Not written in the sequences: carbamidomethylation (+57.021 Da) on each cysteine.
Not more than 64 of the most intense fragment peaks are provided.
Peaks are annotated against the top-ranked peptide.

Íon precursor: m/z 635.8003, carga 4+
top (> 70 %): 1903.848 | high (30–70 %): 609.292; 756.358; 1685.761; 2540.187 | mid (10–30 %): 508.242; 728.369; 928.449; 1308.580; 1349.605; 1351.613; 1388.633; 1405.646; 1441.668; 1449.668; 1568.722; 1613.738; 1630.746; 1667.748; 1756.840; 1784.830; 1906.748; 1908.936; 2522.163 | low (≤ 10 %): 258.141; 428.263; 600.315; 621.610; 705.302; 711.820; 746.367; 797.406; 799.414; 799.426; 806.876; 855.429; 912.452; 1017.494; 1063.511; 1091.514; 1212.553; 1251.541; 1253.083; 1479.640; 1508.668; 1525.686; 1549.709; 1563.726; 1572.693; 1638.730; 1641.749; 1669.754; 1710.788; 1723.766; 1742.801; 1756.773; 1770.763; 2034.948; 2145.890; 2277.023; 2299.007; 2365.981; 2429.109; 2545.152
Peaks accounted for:
* 508.242 = y4
* 609.292 = y5
* 756.358 = y6
* 855.429 = y7
* 912.452 = y8
* 1251.541 = y11
* 1449.668 = y13
* 806.876 = y14^2
* 2299.007 = y21
* 428.263 = b3
* 600.315 = b5
* 728.369 = b7
* 799.414 = b8
* 928.449 = b9
* 1091.514 = b10
* 1685.761 = b16
* 1784.830 = b17
* 258.141 = y2-H2O
* 1723.766 = y15-H2O
* 1667.748 = b16-H2O
* 1063.511 = a10
* 1756.840 = a17
* 2540.187 = parent
Putative IDs:
1) IKWGDAGAEYVVESTGVFTTMEK with a sodium ion in place of a proton (+21.982 Da) (unlocalised) 90%
Protein: Glyceraldehyde-3-phosphate dehydrogenase (GAPDH, P04406)
Taxon: Homo sapiens
Observed mass: 2539.172 Da

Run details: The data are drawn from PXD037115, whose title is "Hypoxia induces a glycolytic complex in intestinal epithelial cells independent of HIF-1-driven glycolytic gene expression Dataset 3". The biological source of the sample is Homo sapiens. Recorded for this sample: strain: Caco-2; material: cells. Protein cleavage by trypsin. Source instrument: Q Exactive. The peak lists were processed by MaxQuant, which moves fragments of known charge to their 1+ m/z.